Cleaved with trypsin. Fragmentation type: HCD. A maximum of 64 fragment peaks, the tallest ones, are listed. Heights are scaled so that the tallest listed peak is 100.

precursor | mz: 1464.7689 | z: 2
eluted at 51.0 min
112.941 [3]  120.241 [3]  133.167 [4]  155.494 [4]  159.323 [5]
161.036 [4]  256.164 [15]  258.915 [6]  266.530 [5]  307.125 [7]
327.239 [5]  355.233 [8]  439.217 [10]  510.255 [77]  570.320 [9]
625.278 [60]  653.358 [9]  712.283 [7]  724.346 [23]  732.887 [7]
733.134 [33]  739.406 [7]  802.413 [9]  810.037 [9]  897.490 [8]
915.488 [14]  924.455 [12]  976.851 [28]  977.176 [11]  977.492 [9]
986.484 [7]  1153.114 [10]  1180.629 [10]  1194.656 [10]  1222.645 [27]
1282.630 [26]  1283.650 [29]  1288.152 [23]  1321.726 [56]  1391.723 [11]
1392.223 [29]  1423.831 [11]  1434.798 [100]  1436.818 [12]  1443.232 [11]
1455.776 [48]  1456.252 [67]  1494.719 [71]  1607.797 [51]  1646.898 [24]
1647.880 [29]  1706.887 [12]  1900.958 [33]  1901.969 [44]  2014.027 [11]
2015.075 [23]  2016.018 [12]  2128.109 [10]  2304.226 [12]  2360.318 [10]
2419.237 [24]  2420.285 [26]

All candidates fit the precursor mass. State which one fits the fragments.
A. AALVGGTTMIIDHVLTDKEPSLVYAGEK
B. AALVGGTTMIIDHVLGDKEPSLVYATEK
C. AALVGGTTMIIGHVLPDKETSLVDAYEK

C. Matched ions (b and y): 8 for A, 8 for B and 22 for C.

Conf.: very high
Peak annotations:
1434.798  b15
510.255  y4
1494.719  y13
1456.252  parent-NH3^2
625.278  y5
1321.726  b14
1607.797  y14
1455.776  parent-H2O^2
1901.969  y17 iso1
1900.958  y17
1392.223  b27^2 iso1
1222.645  b13
1282.630  y11
2419.237  b24
1646.898  b17
724.346  y6
256.164  b3
915.488  b10
924.455  y8
2304.226  b23
1706.887  y15
1391.723  b27^2
2014.027  y18
439.217  y3
1194.656  a13
653.358  b8-H2O
570.320  b7
802.413  b9
355.233  b4
897.490  b10-H2O
327.239  a4